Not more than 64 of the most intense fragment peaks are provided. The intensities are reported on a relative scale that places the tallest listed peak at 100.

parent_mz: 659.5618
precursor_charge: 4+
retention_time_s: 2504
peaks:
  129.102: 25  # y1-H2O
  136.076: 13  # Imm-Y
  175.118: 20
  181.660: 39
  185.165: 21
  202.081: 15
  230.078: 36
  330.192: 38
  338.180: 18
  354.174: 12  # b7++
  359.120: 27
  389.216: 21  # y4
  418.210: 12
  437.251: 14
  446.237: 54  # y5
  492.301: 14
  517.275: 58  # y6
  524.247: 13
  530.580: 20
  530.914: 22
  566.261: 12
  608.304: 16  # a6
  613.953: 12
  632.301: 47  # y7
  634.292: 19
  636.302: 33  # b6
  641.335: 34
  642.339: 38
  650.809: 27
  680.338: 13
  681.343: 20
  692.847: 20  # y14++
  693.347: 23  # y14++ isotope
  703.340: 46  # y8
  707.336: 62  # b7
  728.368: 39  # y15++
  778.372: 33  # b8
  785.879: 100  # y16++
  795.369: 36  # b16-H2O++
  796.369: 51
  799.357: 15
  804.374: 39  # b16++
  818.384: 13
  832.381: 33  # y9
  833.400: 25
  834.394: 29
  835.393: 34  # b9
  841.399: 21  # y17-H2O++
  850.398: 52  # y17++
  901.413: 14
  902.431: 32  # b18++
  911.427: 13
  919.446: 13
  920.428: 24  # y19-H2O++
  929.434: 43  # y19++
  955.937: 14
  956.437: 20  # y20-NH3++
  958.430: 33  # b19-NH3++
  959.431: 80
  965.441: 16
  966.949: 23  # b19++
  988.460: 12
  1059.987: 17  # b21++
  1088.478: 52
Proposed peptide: KYSEGAAAGTEDAERAPVEADAGGGQK, 0.99
Modifications: none
Calculated mass: 2634.2158 Da
Precursor mass error: +0.9 ppm
Share of listed intensity explained: 55%
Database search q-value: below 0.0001
From protein: ESX-1 secretion-associated protein EspA (espA, P9WJE1)
Stretches of unproven order: K1-A6, E14-A16, P17-V18, G24-K27

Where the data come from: The sample comes from Mycobacterium tuberculosis H37Rv. Digestion enzyme: trypsin. Mass spectrometer used: Orbitrap Eclipse.